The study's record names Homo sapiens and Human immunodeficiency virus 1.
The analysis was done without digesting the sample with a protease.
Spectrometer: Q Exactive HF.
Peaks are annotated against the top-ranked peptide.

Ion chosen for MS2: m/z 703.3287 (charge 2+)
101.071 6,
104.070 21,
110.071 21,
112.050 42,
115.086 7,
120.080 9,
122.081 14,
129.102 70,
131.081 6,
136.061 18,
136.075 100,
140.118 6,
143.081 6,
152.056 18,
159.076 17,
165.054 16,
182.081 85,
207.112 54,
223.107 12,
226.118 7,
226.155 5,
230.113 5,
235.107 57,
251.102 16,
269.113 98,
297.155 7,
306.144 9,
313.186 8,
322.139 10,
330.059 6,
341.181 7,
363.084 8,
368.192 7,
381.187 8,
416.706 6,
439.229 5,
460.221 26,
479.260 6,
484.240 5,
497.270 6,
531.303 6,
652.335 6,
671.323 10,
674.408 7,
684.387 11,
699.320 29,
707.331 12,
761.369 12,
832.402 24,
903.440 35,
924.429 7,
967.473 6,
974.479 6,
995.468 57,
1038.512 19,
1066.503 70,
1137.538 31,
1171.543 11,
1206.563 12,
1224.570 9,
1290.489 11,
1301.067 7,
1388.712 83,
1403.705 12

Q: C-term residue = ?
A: It is tyrosine (Y).

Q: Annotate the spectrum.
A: {"182.08": "y1 +Y", "269.11": "y2 +S", "707.33": "y7", "1171.54": "y11", "235.11": "b2 +YA", "306.14": "b3 +A", "699.32": "b6 +QQH", "924.43": "b8 +PQ", "995.47": "b9 +A", "1066.50": "b10 +A", "1137.54": "b11 +A", "1224.57": "b12 +S", "251.10": "y2-H2O", "322.14": "y3-H2O", "1206.56": "b12-H2O", "207.11": "a2", "671.32": "a6", "967.47": "a9", "1038.51": "a10", "115.09": "int(AA-CO)", "131.08": "int(AS-CO)", "143.08": "int(AA)", "159.08": "int(AS)", "226.12": "int(PQ)", "230.11": "int(AAS)", "297.16": "int(PQA)", "368.19": "int(PQAA)", "439.23": "int(PQAAA)", "101.07": "Q immonium", "110.07": "H immonium", "136.08": "Y immonium"}

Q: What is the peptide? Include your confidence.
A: YAAQQHPQAAASY (0.99)

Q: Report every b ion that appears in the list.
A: b2, b3, b6, b8, b9, b10, b11 and b12.